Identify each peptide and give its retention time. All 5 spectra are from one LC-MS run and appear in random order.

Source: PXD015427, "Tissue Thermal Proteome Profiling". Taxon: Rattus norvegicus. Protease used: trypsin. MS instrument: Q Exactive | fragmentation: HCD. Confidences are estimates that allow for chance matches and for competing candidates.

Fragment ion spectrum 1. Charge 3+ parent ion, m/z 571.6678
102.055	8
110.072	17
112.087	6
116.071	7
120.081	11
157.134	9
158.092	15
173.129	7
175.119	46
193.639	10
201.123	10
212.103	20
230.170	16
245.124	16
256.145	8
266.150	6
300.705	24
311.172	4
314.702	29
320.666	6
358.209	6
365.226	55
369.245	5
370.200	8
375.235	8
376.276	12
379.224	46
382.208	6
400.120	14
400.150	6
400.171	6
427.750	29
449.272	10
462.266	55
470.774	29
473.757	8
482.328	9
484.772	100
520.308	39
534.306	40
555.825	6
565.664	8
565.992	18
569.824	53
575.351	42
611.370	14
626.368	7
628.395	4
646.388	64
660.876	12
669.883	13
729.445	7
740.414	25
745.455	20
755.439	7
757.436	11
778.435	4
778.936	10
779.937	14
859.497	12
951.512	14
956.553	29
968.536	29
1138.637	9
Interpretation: [+229.1629]-RLEQ[+0.9840]PNVAISLSR [99%]
Peak annotations:
102.055,immonium E
112.087,immonium R-NH3
158.092,y1-NH3
173.129,int(IS-CO)
175.119,y1
193.639,b1 2+
201.123,int(IS)
212.103,int(PN)
230.170,intact tag
245.124,y2-NH3
311.172,int(PNV)
314.702,b3 2+
358.209,y3-NH3
375.235,y3
379.224,b4 2+
382.208,int(PNVA)
427.750,b5 2+
462.266,y4
482.328,b2-NH3
484.772,b6 2+
534.306,b7 2+
565.664,precursor-H2O 3+
565.992,precursor-NH3 3+
569.824,b8 2+
575.351,y5
611.370,b3-NH3
626.368,b9 2+
628.395,b3
646.388,y6
660.876,b10-H2O 2+
669.883,b10 2+
729.445,a4
740.414,b4-NH3
745.455,y7
757.436,b4
859.497,y8
951.512,b6-NH3
956.553,y9
968.536,b6
1138.637,b8
Elution time: 41.5 minutes

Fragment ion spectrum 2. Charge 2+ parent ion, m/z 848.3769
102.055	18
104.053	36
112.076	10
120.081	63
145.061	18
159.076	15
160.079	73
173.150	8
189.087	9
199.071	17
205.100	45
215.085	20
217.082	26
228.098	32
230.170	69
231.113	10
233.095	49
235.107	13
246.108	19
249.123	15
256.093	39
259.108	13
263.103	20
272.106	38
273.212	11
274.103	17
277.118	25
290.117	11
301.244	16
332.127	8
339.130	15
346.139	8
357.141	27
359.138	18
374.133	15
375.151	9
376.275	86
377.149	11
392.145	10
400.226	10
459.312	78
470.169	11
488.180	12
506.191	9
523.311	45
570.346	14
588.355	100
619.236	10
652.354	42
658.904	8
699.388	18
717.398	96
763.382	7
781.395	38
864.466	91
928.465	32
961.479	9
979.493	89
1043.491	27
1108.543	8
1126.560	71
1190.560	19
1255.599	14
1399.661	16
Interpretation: MTGSEFDFEEM[+15.9949]K[+229.1629] [99%]
Peak annotations:
102.055,immonium E
104.053,immonium M
120.081,immonium F
205.100,a2
215.085,b2-H2O
228.098,int(TGS-H2O)
230.170,intact tag
233.095,b2
246.108,int(TGS)
256.093,int(GSE-H2O)
272.106,b3-H2O
274.103,int(GSE)
290.117,b3
359.138,b4-H2O
374.133,int(EFD-H2O)
375.151,int(TGSE)
376.275,y1
377.149,b4
392.145,int(EFD)
459.312,y2-CH4SO
488.180,b5-H2O
506.191,b5
523.311,y2
588.355,y3-CH4SO
652.354,y3
717.398,y4-CH4SO
763.382,y4-H2O
781.395,y4
864.466,y5-CH4SO
928.465,y5
979.493,y6-CH4SO
1043.491,y6
1126.560,y7-CH4SO
1190.560,y7
1255.599,y8-CH4SO
1399.661,y10-CH4SO
Elution time: 40.8 minutes

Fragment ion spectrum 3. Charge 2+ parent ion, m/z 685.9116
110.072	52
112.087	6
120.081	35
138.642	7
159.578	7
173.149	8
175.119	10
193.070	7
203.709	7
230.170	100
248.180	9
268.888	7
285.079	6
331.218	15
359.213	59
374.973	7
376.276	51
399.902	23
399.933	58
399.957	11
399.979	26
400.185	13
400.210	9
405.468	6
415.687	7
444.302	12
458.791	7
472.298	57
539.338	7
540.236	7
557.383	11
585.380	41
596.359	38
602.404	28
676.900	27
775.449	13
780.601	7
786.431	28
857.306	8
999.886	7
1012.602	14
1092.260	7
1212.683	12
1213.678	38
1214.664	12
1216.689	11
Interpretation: [+229.1629]-ELLW[+3.9949]GYK[+229.1629] [90%]
Peak annotations:
230.170,intact tag
331.218,a1
359.213,b1
376.276,y1
444.302,a2
472.298,b2
539.338,y2
557.383,a3
585.380,b3
596.359,y3
676.900,precursor-H2O 2+
775.449,b4
786.431,y4
1012.602,y6
Elution time: 54.3 minutes

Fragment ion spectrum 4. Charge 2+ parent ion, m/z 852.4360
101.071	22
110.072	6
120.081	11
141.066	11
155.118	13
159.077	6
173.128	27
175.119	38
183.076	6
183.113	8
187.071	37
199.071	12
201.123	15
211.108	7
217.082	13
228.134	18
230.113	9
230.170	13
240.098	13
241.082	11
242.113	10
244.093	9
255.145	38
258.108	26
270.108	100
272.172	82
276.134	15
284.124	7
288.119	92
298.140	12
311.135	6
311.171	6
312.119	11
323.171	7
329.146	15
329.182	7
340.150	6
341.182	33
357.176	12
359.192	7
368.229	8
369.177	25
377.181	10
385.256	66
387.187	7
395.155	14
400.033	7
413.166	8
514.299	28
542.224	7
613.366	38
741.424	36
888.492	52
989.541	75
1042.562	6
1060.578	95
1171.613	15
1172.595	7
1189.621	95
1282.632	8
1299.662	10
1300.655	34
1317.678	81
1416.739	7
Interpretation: ADTVQEATFQVELPR [99%]
Peak annotations:
101.071,immonium Q
120.081,immonium F
159.077,a2
173.128,int(TV-CO)
175.119,y1
183.113,int(TV-H2O)
187.071,b2
199.071,int(DT-H2O)
201.123,int(TV)
217.082,int(DT)
228.134,int(VQ)
230.113,int(QE-CO)
240.098,int(QE-H2O)
255.145,y2-NH3
258.108,int(QE)
270.108,b3-H2O
272.172,y2
276.134,int(FQ)
288.119,b3
311.135,int(QEA-H2O)
311.171,int(TVQ-H2O)
329.146,int(QEA)
329.182,int(TVQ)
357.176,int(VQE)
359.192,a4
368.229,y3-NH3
369.177,b4-H2O
377.181,int(TFQ)
385.256,y3
387.187,b4
514.299,y4
613.366,y5
741.424,y6
888.492,y7
989.541,y8
1042.562,y9-H2O
1060.578,y9
1171.613,y10-H2O
1172.595,y10-NH3
1189.621,y10
1299.662,y11-H2O
1300.655,y11-NH3
1317.678,y11
1416.739,y12
Elution time: 46.9 minutes

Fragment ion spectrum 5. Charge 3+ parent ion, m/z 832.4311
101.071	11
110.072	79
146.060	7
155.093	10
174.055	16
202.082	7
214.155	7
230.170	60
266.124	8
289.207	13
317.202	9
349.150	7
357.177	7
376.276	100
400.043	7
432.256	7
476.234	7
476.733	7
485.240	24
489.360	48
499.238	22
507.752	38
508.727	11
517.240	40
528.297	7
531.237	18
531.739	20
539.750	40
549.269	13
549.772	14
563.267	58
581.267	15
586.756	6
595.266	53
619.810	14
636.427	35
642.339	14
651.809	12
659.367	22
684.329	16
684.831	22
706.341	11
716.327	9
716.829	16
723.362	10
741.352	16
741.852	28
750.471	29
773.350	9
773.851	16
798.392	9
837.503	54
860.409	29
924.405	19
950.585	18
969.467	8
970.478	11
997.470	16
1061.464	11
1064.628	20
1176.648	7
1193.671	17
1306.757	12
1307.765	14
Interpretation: [+229.1629]-SM[+15.9949]QNW[+31.9898]HQLENLSNFIK[+229.1629] [90%]
Peak annotations:
101.071,immonium Q
110.072,immonium H
202.082,int(SN)
230.170,intact tag
266.124,int(HQ)
289.207,a1
317.202,b1
349.150,int(SNF)
357.177,int(LEN)
376.276,y1
489.360,y2
528.297,b3-CH4SO
531.237,b6 2+
531.739,b6 2+ 13C
586.756,b7-NH3 2+
595.266,b7 2+
636.427,y3
642.339,b4-CH4SO
651.809,b8 2+
706.341,b4
716.327,b9 2+
750.471,y4
773.350,b10 2+
773.851,b10 2+ 13C
837.503,y5
860.409,b5-CH4SO
924.405,b5
950.585,y6
997.470,b6-CH4SO
1061.464,b6
1064.628,y7
1176.648,y8-NH3
1193.671,y8
1306.757,y9
1307.765,y9 13C
Elution time: 53.1 minutes